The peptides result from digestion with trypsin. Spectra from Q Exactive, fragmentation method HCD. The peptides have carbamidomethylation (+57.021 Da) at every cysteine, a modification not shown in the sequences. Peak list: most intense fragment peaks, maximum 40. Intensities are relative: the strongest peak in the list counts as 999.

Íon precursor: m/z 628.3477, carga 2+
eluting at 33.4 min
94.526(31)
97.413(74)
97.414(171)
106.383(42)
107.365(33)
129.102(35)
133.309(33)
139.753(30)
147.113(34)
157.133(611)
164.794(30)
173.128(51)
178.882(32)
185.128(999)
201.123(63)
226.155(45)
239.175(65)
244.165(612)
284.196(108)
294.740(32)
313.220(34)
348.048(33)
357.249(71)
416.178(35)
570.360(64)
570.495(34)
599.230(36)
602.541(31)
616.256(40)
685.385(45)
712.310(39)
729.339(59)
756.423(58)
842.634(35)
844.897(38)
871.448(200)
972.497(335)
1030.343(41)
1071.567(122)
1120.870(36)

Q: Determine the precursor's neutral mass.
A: From (m/z − 1.00728) × 2 we get 1254.681 Da.

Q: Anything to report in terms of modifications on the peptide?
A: No, none to report.

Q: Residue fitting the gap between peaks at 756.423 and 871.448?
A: The match is aspartate (D): gap 115.025, residue mass 115.027.

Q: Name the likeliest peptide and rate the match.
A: ALVTDADNVIPK
Est. probability: 99%

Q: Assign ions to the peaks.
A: 129.10 y1-H2O | 147.11 y1 | 157.13 a2 | 173.13 internal VT-CO | 185.13 b2 | 201.12 internal VT | 226.16 y2-H2O | 244.17 y2 | 284.20 b3 | 357.25 y3 | 570.36 y5 | 685.39 y6 | 756.42 y7 | 871.45 y8 | 972.50 y9 | 1071.57 y10

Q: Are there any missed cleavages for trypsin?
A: Missed cleavages: none.

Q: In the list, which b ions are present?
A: b2 and b3.

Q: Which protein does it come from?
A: Stress-induced protein SAM22 (PR-10, P26987), residues 22 to 33 (other genes whose proteins hold it: 5).

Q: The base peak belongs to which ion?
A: m/z 185.128, ion b2, the first 2 residues (AL), charge 1+.